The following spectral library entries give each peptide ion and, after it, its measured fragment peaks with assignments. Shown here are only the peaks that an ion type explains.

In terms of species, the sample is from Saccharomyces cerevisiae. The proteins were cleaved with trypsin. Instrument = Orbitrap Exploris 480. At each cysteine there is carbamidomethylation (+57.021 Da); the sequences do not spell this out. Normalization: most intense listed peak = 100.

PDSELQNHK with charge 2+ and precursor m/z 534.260
129.102	34	y1-H2O
147.113	22	y1
185.092	66	a2
213.087	100	b2
266.161	29	y2-H2O
284.171	43	y2
300.118	41	b3
381.187	19	y3-NH3
398.215	27	y3
526.275	29	y4
639.355	48	y5
855.431	65	y7
970.459	84	y8
How sure: 99%